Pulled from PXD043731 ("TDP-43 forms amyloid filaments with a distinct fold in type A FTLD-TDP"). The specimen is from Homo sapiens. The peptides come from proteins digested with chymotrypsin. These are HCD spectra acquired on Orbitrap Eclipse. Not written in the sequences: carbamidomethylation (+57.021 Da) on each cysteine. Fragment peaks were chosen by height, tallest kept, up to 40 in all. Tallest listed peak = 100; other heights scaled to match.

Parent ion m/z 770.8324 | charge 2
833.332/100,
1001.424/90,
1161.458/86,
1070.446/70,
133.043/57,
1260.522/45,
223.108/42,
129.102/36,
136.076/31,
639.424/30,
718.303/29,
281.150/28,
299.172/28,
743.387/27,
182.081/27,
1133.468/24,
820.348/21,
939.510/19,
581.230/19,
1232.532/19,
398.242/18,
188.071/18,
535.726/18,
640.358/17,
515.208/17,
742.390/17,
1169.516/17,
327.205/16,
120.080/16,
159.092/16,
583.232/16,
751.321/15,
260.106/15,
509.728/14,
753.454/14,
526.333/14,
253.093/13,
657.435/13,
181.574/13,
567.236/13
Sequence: SYCGIHDPACVVY
Match confidence: 0.99
Competing matches: none
Formula: C67H97N17O21S2 | Calculated monoisotopic mass: 1539.6486 Da | Error: +1.0 ppm | Explained intensity: 53% | Cleavages seen: 7 of 12 | Source protein: Regulator of nonsense transcripts 1 (UPF1, Q92900) | Neutral mass: 1539.650 Da
Fragment ions: y1+ = 182.081, y2+ = 281.150, b5+ = 581.230, b6+ = 718.303, b7+ = 833.332, b9+ = 1001.424, b10+ = 1161.458, b11+ = 1260.522, a2+ = 223.108, a11+ = 1232.532, int(HD) = 253.093, int(CV) = 260.106, imm. C(cam) = 133.043, imm. Y = 136.076